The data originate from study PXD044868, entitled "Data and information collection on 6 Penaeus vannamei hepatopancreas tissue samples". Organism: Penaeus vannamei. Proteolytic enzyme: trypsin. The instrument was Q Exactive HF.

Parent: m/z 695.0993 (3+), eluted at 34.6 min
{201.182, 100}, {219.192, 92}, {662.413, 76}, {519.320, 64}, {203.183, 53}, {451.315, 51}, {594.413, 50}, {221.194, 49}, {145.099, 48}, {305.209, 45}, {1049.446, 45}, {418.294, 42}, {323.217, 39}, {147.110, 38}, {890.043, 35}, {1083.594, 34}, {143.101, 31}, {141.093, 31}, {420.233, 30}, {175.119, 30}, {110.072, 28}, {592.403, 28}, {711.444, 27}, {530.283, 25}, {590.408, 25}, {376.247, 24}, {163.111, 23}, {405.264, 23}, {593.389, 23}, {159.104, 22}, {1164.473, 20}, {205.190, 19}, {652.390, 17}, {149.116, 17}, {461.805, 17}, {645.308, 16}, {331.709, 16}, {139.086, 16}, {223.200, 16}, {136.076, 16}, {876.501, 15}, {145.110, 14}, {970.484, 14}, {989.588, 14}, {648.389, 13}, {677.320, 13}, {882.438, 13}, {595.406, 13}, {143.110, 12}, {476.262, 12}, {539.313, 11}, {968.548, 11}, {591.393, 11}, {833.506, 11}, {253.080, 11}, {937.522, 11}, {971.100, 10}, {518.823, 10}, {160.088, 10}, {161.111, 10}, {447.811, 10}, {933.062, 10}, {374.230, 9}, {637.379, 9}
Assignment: [iTRAQ8plex]-ITEVELK[iTRAQ8plex]PGGK[iTRAQ8plex] - confident
Monoisotopic mass: 2082.2817 Da; Share of listed intensity explained: 16%; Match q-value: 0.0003; Protein: E3 ubiquitin-protein ligase (C7M84_019257, A0A3R7LU04); Neutral mass: 2082.276 Da; Residues the ladder does not order: T2-E3, V4-E5, P8-G10
Marked peaks:
{201.182, 100} "unknown", {219.192, 92} "unknown", {662.413, 76} "y4", {519.320, 64} "unknown", {203.183, 53} "unknown", {451.315, 51} "y1", {594.413, 50} "unknown", {221.194, 49} "unknown", {145.099, 48} "unknown", {305.209, 45} "unknown", {1049.446, 45} "unknown", {418.294, 42} "b1", {323.217, 39} "unknown", {147.110, 38} "unknown", {890.043, 35} "unknown", {1083.594, 34} "unknown", {143.101, 31} "unknown", {141.093, 31} "unknown", {420.233, 30} "unknown", {175.119, 30} "unknown", {110.072, 28} "unknown", {592.403, 28} "unknown", {711.444, 27} "b7(2+)", {530.283, 25} "unknown", {590.408, 25} "unknown", {376.247, 24} "unknown", {163.111, 23} "unknown", {405.264, 23} "unknown", {593.389, 23} "unknown", {159.104, 22} "unknown", {1164.473, 20} "unknown", {205.190, 19} "unknown", {652.390, 17} "unknown", {149.116, 17} "unknown", {461.805, 17} "unknown", {645.308, 16} "unknown", {331.709, 16} "y4(2+)", {139.086, 16} "unknown", {223.200, 16} "unknown", {136.076, 16} "unknown", {876.501, 15} "b5", {145.110, 14} "unknown", {970.484, 14} "unknown", {989.588, 14} "b6", {648.389, 13} "b3", {677.320, 13} "unknown", {882.438, 13} "unknown", {595.406, 13} "unknown", {143.110, 12} "unknown", {476.262, 12} "unknown", {539.313, 11} "unknown", {968.548, 11} "unknown", {591.393, 11} "unknown", {833.506, 11} "y10(2+)", {253.080, 11} "unknown", {937.522, 11} "unknown", {971.100, 10} "unknown", {518.823, 10} "unknown", {160.088, 10} "unknown", {161.111, 10} "unknown", {447.811, 10} "unknown", {933.062, 10} "unknown", {374.230, 9} "unknown", {637.379, 9} "unknown"